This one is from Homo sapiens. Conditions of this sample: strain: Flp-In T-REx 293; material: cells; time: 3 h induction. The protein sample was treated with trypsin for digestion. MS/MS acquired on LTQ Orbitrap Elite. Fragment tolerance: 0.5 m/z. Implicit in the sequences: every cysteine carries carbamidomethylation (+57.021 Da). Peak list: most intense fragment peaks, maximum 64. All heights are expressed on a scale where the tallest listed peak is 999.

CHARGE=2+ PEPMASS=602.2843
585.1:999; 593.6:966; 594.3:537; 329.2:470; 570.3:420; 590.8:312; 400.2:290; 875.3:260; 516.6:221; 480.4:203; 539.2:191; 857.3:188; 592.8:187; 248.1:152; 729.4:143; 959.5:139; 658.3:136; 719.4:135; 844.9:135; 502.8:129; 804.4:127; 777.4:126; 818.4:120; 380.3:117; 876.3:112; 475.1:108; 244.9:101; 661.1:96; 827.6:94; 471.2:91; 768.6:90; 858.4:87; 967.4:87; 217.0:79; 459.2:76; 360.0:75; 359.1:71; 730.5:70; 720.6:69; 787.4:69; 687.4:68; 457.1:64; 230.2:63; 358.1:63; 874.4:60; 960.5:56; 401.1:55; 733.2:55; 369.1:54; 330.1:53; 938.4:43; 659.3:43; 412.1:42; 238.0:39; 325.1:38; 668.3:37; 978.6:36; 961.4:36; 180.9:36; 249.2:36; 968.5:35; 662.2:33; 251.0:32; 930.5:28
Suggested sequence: DEDDADYK[+4.0251]PK[+4.0251] 0.99
Formula: C50H66[2H]8N12O22
Theoretical neutral mass: 1202.5543 Da
Precursor mass error: -0.2 ppm
Intensity explained: 29%
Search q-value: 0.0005
Protein: DNA topoisomerase 1 (TOP1, P11387)
Position in protein: 141-150
Taxon: Homo sapiens
Observed mass: 1202.554 Da
Residues the ladder does not order: D1-E2, P9-K10
Peak annotations: y2 +PK[+4.0251] 248.1 | y3 +K[+4.0251] 380.3 | y5 +DY 658.3 | y6 +A 729.4 | y8 +DD 959.5 | y8++ 480.4 | b2 +DE 244.9 | b3 +D 360.0 | b4 +D 475.1 | b6 +AD 661.1 | y2-H2O 230.2 | b4-H2O 457.1 | b8-H2O 938.4 | a2 217.0 | parent-H2O++ 593.6 | y5 13C 659.3 | b6 13C 662.2 | y6 13C 730.5 | y8 13C 960.5